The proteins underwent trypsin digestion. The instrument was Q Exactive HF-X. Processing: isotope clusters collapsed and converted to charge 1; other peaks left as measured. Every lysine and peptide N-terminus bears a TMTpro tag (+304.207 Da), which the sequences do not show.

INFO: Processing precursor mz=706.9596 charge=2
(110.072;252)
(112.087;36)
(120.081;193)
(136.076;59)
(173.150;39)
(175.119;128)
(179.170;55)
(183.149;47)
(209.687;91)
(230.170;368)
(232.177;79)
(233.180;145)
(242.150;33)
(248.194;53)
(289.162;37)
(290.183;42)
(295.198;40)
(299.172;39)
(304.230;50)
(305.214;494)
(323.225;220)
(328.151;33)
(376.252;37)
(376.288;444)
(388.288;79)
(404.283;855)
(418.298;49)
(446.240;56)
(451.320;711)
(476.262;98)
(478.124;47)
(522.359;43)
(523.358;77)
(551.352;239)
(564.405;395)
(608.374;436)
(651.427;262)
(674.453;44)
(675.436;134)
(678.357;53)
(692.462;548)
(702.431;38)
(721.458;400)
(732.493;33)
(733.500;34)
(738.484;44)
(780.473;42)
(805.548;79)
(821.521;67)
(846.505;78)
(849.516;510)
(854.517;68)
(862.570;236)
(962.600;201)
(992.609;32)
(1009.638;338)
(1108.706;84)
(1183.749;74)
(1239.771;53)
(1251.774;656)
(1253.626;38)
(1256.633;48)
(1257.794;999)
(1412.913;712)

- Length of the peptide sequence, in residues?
  A total of 7 residues.

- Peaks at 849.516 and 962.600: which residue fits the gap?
  The observed gap, 113.084, agrees with the residue mass of leucine or isoleucine (L/I), 113.084.

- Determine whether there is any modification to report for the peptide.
  No, nothing to report.

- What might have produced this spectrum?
  - VFGIQLK (99%)

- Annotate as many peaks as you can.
  404.28 b1+; 1412.91 precursor+; 451.32 y1+; 692.46 y3+; 849.52 b5+; 305.21 intact tag; 376.29 a1+; 608.37 b3+; 721.46 b4+; 564.41 y2+; 1009.64 y6+; 551.35 b2+; 862.57 y5+; 962.60 b6+; 120.08 immonium F; 675.44 y3-NH3+; 805.55 y4+; 523.36 a2+; 821.52 a5+; 446.24 int. FGIQ; 674.45 y3-H2O+; 299.17 int. GIQ; 242.15 int. IQ; 992.61 y6-NH3+

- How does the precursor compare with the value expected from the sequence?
  The error is -0.1 ppm, given a calculated m/z of 706.9597.

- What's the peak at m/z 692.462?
  m/z 692.462 is assigned as y3+, that is, the last 3 residues (QLK), charge 1+.